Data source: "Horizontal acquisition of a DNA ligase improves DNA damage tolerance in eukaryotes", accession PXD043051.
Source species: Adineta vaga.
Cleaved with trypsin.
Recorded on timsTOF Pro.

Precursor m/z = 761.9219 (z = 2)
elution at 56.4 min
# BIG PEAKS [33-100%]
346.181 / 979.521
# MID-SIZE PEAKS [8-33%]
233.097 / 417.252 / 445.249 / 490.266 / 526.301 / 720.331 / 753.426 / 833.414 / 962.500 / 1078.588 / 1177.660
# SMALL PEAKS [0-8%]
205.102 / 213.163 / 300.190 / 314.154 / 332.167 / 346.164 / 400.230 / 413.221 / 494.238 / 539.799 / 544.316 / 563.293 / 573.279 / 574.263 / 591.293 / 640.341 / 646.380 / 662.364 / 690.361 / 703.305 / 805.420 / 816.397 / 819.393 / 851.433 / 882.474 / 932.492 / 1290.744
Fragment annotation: a2 205.102, b2 233.097, b3 346.181, a4 417.252, b4 445.249, y8²⁺ 490.266, internal ELNH 494.238, y4 526.301, y9²⁺ 539.799, b5 544.316, internal PELNH 591.293, y5 640.341, internal PELNHE 720.331, y6 753.426, y7 882.474, y8-NH3 962.500, y8 979.521, y9 1078.588, y10 1177.660, y11 1290.744
Possible peptides:
  TMLVVPELNHELK: 99%
Mods: none
Chemical formula: C68H115N17O20S
Monoisotopic mass: 1521.8225 Da
Error: +4.4 ppm
Neutral mass: 1521.829 Da